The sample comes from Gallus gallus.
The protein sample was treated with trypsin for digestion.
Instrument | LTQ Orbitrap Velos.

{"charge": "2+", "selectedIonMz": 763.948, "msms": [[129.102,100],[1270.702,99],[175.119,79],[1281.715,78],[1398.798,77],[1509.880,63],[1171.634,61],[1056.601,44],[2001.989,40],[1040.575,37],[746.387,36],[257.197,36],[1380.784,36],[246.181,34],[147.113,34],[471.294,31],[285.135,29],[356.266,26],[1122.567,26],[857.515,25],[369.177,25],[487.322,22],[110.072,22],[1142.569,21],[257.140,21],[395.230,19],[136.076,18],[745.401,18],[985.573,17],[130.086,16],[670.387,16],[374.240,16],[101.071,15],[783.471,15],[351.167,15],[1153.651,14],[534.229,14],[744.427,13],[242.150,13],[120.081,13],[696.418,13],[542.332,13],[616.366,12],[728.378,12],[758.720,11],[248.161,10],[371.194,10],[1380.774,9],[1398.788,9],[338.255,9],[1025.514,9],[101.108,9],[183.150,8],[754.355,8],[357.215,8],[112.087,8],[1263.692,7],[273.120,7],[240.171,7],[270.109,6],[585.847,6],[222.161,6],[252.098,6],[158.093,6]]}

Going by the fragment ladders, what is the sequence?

The precursor ion (m/z 763.948, charge 2+) has a neutral mass of 1525.881 Da.

The y ions, taken from the C-terminus, build up from water plus a proton (19.018):
y1 147.113: +128.095 = K
y2 246.181: +99.068 = V
y3 374.240: +128.059 = Q
y4 487.322: +113.082 = L/I
y5 616.366: +129.044 = E
y6 744.427: +128.061 = Q
y7 857.515: +113.088 = L/I
y8 985.573: +128.058 = Q
y9 1056.601: +71.028 = A
y10 1171.634: +115.033 = D
y11 1270.702: +99.068 = V
y12 1398.798: +128.096 = K
MH+ exceeds the last y ion by 128.09, corresponding to K

b series read N-terminus first; origin at a proton (1.007):
b2 257.197: +256.190 = a mass that would fit K + K
b3 356.266: +99.069 = V
b4 471.294: +115.028 = D
b5 542.332: +71.038 = A
b6 670.387: +128.055 = Q
b7 783.471: +113.084 = L/I
b9 1040.575: +257.104 = a gap that could be A + W, or E + Q
b10 1153.651: +113.076 = L/I
b11 1281.715: +128.064 = Q
b12 1380.784: +99.069 = V
From the final b ion to the full peptide (MH+, water subtracted): 128.09 = K

Matched peptide: KKVDAQLQELQVK. Calculated mass: 1525.883 Da. The steps do not tell L from I, so the letters chosen there are not shown by the ladders.

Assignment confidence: very high, 99%
Explained peaks:
101.071	Q immonium
101.108	a1
129.102	y1-H2O
130.086	y1-NH3
147.113	y1
240.171	b2-NH3
242.150	int(QL)
246.181	y2
257.197	b2
338.255	b3-H2O
356.266	b3
357.215	y3-NH3
371.194	int(LQE)
374.240	y3
471.294	b4
487.322	y4
542.332	b5
616.366	y5
670.387	b6
744.427	y6
783.471	b7
857.515	y7
985.573	y8
1040.575	b9
1056.601	y9
1153.651	b10
1171.634	y10
1263.692	b11-H2O
1270.702	y11
1281.715	b11
1380.784	b12
1398.798	y12